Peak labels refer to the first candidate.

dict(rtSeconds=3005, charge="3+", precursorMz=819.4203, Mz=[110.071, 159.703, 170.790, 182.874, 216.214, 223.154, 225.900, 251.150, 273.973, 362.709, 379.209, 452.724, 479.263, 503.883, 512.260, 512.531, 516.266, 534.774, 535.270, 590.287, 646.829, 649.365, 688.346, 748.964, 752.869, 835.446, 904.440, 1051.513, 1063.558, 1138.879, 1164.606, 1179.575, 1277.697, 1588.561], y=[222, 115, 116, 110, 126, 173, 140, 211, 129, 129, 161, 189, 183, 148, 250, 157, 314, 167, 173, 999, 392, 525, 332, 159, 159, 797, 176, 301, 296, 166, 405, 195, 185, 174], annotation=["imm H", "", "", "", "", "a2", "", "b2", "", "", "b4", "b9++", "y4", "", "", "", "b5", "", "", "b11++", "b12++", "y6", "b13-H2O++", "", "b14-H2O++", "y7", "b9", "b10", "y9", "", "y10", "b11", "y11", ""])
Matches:
1. HLGAHPFSGFQLTEVWGLNFAK (prob. 0.50)
2. HLGAHPFSGFQITEVWGLNFAK (prob. 0.50)
The sequence fits with Ile and with Leu.

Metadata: The sample originates from Prevotella intermedia ATCC 25611 = DSM 20706. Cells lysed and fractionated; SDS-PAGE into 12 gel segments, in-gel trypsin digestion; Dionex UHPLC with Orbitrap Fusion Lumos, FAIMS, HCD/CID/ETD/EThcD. Sample details: strain: ATCC 25611. The protease here was trypsin. Mass spectrometer: Orbitrap Fusion Lumos.